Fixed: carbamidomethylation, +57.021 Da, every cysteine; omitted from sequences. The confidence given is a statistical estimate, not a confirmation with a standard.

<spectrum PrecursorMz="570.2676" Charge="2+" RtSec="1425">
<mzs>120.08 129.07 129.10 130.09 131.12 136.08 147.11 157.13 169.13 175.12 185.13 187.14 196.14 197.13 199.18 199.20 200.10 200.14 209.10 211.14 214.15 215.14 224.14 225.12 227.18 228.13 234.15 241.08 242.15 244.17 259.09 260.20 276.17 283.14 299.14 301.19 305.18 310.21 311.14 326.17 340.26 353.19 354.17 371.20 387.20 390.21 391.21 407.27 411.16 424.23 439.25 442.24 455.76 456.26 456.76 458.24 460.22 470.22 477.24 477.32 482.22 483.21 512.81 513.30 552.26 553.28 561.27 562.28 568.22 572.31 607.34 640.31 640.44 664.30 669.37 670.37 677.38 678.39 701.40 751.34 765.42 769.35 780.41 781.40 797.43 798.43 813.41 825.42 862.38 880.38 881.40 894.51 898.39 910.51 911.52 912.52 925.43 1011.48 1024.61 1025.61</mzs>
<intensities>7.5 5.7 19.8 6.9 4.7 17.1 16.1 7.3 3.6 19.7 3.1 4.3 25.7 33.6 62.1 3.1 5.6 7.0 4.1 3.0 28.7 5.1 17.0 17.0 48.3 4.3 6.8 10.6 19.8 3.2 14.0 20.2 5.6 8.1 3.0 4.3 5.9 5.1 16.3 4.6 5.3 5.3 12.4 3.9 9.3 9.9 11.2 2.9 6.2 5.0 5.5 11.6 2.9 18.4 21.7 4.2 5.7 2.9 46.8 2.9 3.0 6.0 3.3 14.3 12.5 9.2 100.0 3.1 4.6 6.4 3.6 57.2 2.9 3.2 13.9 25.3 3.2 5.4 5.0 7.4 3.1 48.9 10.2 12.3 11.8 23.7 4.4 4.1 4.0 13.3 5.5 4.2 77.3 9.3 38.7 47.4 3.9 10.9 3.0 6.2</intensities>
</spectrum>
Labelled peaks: 175.12 y1 +R, 276.17 y2 +T, 390.21 y3 +N, 477.24 y4 +S, 640.31 y5 +Y, 769.35 y6 +E, 898.39 y7 +E, 1011.48 y8 +L, 242.15 b2 +QL, 371.20 b3 +E, 751.34 y6-H2O, 880.38 y7-H2O, 224.14 b2-H2O, 225.12 b2-NH3, 353.19 b3-H2O, 354.17 b3-NH3, 483.21 b4-NH3, 214.15 a2, 561.27 prec-H2O++, 136.08 immonium Y
Rank 1: QLEEYSNTR
Probability: 0.99
Modified residues: none
Chemical formula: C47H74N14O19
Intensity explained: 39%
Cleavages seen: 8 of 8
Protein match: Cyclic GMP-AMP synthase (CGAS, Q8N884)
Protein positions: 238-246
Taxon: Homo sapiens
Observed mass: 1138.521 Da
Specificity: one end was not made by the enzyme
Residues the ladder does not order: none

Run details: Sample from Homo sapiens. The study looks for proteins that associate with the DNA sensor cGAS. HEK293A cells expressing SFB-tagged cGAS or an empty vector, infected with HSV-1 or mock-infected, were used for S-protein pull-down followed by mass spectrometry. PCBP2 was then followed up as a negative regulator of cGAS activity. Conditions of this sample: strain: HEK293A; material: cell lysate immunoprecipitate; extract: S-protein agarose pull-down, SDS-PAGE gel slices, trypsin digest. Proteolysis was carried out with trypsin. Fragmentation: HCD; instrument: LTQ Orbitrap Elite.